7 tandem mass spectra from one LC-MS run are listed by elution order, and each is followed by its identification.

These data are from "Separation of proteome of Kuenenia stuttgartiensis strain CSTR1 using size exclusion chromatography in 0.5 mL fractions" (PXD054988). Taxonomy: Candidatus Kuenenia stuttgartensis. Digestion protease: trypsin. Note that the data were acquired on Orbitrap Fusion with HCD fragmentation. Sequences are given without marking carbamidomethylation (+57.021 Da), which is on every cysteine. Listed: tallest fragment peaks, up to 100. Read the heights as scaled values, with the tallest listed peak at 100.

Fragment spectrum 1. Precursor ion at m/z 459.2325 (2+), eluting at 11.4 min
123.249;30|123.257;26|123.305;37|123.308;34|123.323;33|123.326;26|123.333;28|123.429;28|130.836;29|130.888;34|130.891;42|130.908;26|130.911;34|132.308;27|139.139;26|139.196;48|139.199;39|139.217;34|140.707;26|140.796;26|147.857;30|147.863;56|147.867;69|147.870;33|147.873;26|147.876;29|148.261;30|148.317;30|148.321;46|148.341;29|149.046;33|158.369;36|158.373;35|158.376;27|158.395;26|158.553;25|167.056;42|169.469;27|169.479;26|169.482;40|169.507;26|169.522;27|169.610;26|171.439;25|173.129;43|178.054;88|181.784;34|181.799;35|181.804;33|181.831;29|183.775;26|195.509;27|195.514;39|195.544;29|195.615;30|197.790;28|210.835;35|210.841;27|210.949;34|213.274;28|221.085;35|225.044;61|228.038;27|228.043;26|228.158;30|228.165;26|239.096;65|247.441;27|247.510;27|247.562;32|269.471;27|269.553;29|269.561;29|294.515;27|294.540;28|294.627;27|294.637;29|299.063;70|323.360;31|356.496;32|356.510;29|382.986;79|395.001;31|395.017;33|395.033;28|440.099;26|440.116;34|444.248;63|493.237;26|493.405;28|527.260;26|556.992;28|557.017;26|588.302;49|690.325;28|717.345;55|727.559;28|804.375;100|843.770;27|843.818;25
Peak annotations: 173.129 -> a_2 | 444.248 -> y_4 | 588.302 -> y_6 | 717.345 -> y_7 | 804.375 -> y_8
First choice: LSEGSPAEK
Reliability: 0.90
Mass error: +0.3 ppm

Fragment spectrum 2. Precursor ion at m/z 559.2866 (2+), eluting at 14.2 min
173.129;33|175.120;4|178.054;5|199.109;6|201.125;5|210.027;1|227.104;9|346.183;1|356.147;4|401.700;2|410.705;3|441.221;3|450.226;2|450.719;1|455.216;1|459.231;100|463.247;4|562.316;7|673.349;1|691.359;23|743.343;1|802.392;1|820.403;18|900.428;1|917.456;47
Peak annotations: 173.129 -> a_2 | 175.120 -> y_1 | 199.109 -> int(PE-28) | 201.125 -> b_2 | 227.104 -> int(PE) | 346.183 -> y_5^2 | 356.147 -> int(PEE) | 401.700 -> y_6-18^2 | 410.705 -> y_6^2 | 450.226 -> y_7-18^2 | 450.719 -> y_7-17^2 | 455.216 -> int(PEEV) | 459.231 -> y_7^2 | 463.247 -> y_3 | 562.316 -> y_4 | 673.349 -> y_5-18 | 691.359 -> y_5 | 743.343 -> int(PEEVCK) | 802.392 -> y_6-18 | 820.403 -> y_6 | 900.428 -> y_7-17 | 917.456 -> y_7
First choice: SIPEEVCKR
Reliability: 0.99
Mass error: -1.0 ppm

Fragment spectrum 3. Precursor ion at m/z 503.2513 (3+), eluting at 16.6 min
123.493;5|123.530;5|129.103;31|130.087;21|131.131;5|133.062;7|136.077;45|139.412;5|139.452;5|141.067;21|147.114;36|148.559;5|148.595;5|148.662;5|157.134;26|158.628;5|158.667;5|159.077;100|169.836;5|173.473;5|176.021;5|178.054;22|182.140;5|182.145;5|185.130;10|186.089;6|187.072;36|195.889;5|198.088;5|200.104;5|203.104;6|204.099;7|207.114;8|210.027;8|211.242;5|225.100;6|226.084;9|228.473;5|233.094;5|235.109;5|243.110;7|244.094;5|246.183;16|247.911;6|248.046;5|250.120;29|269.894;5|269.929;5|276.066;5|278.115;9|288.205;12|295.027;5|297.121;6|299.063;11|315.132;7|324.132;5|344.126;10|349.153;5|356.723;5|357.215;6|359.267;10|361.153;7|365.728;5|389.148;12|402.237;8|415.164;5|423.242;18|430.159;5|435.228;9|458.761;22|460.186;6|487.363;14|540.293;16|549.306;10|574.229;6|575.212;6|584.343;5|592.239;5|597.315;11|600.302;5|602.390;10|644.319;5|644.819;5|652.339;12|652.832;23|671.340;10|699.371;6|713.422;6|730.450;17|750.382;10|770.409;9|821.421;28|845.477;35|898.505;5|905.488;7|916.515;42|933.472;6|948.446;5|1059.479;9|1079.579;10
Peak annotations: 129.103 -> y_1-18 | 130.087 -> y_1-17 | 136.077 -> imm Y | 147.114 -> y_1 | 159.077 -> a_2 | 187.072 -> b_2 | 200.104 -> int(AQ) | 207.114 -> int(YA-28) | 235.109 -> int(YA) | 243.110 -> int(QN) | 244.094 -> int(DQ) | 246.183 -> y_2 | 250.120 -> int(NY-28) | 278.115 -> int(NY) | 297.121 -> b_3-18 | 315.132 -> b_3 | 349.153 -> int(NYA) | 356.723 -> y_6-18^2 | 357.215 -> y_6-17^2 | 359.267 -> y_3 | 365.728 -> y_6^2 | 423.242 -> y_7^2 | 430.159 -> int(ADQD) | 458.761 -> y_8^2 | 487.363 -> y_4 | 540.293 -> y_9^2 | 574.229 -> b_5-18 | 575.212 -> b_5-17 | 592.239 -> b_5 | 597.315 -> y_10^2 | 602.390 -> y_5 | 652.339 -> y_11-18^2 | 652.832 -> y_11-17^2 | 713.422 -> y_6-17 | 730.450 -> y_6 | 845.477 -> y_7 | 898.505 -> y_8-18 | 916.515 -> y_8 | 1079.579 -> y_9
First choice: DAQNYADQDKLVK
Reliability: 0.99
Mass error: +0.4 ppm

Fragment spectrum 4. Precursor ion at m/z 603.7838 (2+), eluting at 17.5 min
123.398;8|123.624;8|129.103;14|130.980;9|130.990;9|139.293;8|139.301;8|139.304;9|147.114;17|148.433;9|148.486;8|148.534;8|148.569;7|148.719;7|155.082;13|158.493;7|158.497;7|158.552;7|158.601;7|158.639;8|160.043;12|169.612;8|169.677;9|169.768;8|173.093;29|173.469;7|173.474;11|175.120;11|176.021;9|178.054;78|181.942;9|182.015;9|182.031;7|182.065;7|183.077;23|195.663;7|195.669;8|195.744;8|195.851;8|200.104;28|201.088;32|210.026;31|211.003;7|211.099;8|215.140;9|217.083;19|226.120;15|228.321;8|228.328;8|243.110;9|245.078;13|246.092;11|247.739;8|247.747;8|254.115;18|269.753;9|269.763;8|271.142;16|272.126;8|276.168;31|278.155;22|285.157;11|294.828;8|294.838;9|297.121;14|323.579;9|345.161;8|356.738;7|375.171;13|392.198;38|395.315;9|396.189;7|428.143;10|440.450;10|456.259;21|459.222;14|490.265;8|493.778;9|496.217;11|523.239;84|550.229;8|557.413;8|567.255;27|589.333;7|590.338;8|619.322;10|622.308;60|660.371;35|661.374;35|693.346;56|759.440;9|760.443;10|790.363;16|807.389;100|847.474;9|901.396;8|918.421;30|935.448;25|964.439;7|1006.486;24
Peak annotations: 129.103 -> y_1-18 | 147.114 -> y_1 | 173.093 -> a_2 | 183.077 -> b_2-18 | 200.104 -> int(AQ) | 201.088 -> b_2 | 243.110 -> int(QN) | 246.092 -> int(MN) | 254.115 -> b_3-18 | 271.142 -> int(AAQ) | 272.126 -> b_3 | 278.155 -> y_2 | 285.157 -> int(NAV) | 345.161 -> int(VMN) | 375.171 -> y_3-17 | 392.198 -> y_3 | 496.217 -> b_5-18 | 523.239 -> y_4 | 567.255 -> b_6-18 | 622.308 -> y_5 | 693.346 -> y_6 | 790.363 -> y_7-17 | 807.389 -> y_7 | 918.421 -> y_8-17 | 935.448 -> y_8 | 1006.486 -> y_9
First choice: EAAQNAVMNMK
Reliability: 0.99
Mass error: -0.2 ppm

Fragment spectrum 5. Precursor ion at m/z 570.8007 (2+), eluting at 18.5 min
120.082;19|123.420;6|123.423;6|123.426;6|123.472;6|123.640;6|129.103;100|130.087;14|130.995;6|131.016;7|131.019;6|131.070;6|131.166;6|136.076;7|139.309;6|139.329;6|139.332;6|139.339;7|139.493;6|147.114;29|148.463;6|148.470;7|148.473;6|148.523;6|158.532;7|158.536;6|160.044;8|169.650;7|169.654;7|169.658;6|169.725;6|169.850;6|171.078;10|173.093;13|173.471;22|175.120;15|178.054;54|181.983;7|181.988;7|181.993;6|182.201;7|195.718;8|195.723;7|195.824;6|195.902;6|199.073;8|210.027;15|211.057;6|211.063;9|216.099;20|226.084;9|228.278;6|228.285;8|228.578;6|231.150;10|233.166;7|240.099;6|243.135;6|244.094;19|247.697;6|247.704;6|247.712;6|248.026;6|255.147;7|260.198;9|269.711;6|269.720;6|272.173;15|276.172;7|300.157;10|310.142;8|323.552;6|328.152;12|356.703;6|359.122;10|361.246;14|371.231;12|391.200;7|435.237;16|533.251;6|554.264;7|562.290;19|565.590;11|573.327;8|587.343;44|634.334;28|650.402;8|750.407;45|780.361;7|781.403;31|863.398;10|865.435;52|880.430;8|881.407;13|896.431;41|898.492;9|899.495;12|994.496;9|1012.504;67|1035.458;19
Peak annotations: 120.082 -> imm F | 129.103 -> y_1-18 | 130.087 -> y_1-17 | 136.076 -> imm Y | 147.114 -> y_1 | 260.198 -> y_2 | 276.172 -> b_2 | 310.142 -> int(PET-18) | 328.152 -> int(PET) | 361.246 -> y_3 | 391.200 -> b_3 | 554.264 -> b_4 | 562.290 -> parent-17^2 | 587.343 -> y_5 | 750.407 -> y_6 | 780.361 -> b_6 | 863.398 -> b_7-18 | 865.435 -> y_7 | 881.407 -> b_7 | 994.496 -> b_8 | 1012.504 -> y_8
First choice: KFDYPETIK
Reliability: 0.99
Mass error: +0.5 ppm

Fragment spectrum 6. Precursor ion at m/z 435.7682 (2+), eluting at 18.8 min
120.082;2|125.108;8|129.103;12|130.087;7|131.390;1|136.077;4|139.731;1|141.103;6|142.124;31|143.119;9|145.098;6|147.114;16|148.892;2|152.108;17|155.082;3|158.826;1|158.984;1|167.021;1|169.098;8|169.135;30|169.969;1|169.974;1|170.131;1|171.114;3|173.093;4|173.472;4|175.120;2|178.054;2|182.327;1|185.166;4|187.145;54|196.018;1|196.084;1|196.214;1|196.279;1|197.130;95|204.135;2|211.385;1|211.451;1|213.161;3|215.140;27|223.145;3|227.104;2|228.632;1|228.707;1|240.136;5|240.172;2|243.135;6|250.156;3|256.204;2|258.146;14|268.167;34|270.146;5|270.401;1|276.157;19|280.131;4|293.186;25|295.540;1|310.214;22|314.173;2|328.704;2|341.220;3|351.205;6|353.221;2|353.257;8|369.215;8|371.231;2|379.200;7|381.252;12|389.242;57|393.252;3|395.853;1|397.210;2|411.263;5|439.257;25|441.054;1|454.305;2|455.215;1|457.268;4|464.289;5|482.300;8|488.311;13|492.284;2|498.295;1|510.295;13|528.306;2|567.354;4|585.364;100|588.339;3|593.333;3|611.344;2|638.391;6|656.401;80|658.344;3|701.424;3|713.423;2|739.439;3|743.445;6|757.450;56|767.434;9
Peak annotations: 129.103 -> y_1-18 | 130.087 -> y_1-17 | 141.103 -> int(AP-28) | 145.098 -> int(TA-28) | 147.114 -> y_1 | 155.082 -> int(TA-18) | 169.098 -> int(AP) | 173.093 -> int(TA) | 185.166 -> int(VL-28) | 187.145 -> a_2 | 197.130 -> b_2-18 | 213.161 -> int(VL) | 215.140 -> b_2 | 243.135 -> int(LE) | 258.146 -> y_2-18 | 268.167 -> b_3-18 | 270.146 -> int(TAP) | 276.157 -> y_2 | 293.186 -> y_5^2 | 310.214 -> int(PVL) | 328.704 -> y_6^2 | 369.215 -> int(TAPV) | 371.231 -> y_3-18 | 381.252 -> int(APVL) | 389.242 -> y_3 | 439.257 -> int(PVLE) | 454.305 -> a_5 | 464.289 -> b_5-18 | 482.300 -> b_5 | 488.311 -> y_4 | 567.354 -> y_5-18 | 585.364 -> y_5 | 638.391 -> y_6-18 | 656.401 -> y_6 | 739.439 -> y_7-18 | 757.450 -> y_7
First choice: LTAPVLEK
Reliability: 0.99
Mass error: -0.4 ppm

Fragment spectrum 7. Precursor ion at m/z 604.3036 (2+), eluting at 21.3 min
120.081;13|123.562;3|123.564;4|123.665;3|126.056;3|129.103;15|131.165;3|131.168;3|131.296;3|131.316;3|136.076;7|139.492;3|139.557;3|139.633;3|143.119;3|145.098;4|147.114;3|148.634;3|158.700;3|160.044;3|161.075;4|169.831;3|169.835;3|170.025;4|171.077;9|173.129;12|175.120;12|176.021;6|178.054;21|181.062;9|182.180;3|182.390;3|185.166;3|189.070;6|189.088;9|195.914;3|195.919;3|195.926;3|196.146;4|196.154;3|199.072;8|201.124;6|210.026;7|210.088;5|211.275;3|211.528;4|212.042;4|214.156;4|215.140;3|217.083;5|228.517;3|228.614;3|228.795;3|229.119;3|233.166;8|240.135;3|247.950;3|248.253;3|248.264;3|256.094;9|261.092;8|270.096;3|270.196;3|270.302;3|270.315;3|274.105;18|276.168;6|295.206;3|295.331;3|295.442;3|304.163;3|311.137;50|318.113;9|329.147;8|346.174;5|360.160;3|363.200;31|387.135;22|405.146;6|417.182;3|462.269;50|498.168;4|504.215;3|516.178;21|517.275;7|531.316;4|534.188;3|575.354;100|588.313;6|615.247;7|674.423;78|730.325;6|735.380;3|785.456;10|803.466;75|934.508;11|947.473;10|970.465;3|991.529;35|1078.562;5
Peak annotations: 161.075 -> int(GM-28) | 175.120 -> y_1 | 189.070 -> int(GM) | 189.088 -> a_2 | 199.072 -> b_2-18 | 201.124 -> int(EV-28) | 217.083 -> b_2 | 229.119 -> int(EV) | 256.094 -> b_3-18 | 261.092 -> int(ME) | 274.105 -> b_3 | 276.168 -> y_2 | 318.113 -> int(GME) | 346.174 -> y_3-17 | 360.160 -> int(MEV) | 363.200 -> y_3 | 387.135 -> b_4-18 | 405.146 -> b_4 | 417.182 -> int(GMEV) | 462.269 -> y_4 | 516.178 -> b_5-18 | 534.188 -> b_5 | 575.354 -> y_5 | 615.247 -> b_6-18 | 674.423 -> y_6 | 785.456 -> y_7-18 | 803.466 -> y_7 | 934.508 -> y_8 | 991.529 -> y_9 | 1078.562 -> y_10
First choice: ESGMEVIVSTR
Reliability: 0.99
Mass error: +1.0 ppm